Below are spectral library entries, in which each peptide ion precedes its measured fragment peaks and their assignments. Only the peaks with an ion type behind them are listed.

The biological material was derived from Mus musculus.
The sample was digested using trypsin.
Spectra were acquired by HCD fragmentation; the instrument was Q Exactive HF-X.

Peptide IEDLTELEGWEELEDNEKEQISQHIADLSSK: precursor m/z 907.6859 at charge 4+
258.15	6	int EK
259.09	10	int EE
321.18	13	y3
344.18	19	int LTE
358.16	100	b3
373.15	12	int EGW
434.26	35	y4
459.21	19	int EDLT
543.28	8	y10²⁺
549.29	8	y5
572.30	15	b5
620.33	21	y6
683.33	11	b6-H2O
701.33	20	b6
733.41	14	y7
792.43	14	y14²⁺
870.47	27	y8
1036.00	30	y18²⁺
1085.57	38	y10
1092.55	34	y19²⁺
1157.08	25	y20²⁺
1157.58	47	y20²⁺ isotope
1212.59	15	y21-H2O²⁺
1221.59	48	y21²⁺
1314.63	24	y22²⁺
1315.62	27	b11
1343.13	51	y23²⁺
1407.67	35	y24²⁺
1528.74	10	y26²⁺
Estimated probability: 0.99

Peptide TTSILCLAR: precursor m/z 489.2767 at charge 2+
86.10	100	imm L/I
462.25	10	y4
575.33	16	y5
688.42	5	y6
775.45	16	y7
Estimated probability: 0.99

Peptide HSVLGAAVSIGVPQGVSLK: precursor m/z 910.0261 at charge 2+
129.10	46	y1-H2O
147.11	20	y1
173.13	15	int SI-CO
201.12	23	int SI
225.10	59	b2
283.14	26	int PQG
324.17	31	b3
347.23	17	y3
382.21	14	int GVPQ
437.25	23	b4
469.24	7	int PQGVS
494.28	9	b5
503.32	15	y5
565.31	19	b6
636.35	23	b7
728.43	100	y7
735.42	23	b8
822.45	8	b9
884.52	28	y9
901.03	13	prec-H2O²⁺
1084.64	28	y11
1091.62	26	b12
1183.71	12	y12
1382.80	19	y15
1495.90	12	y16
Estimated probability: 0.99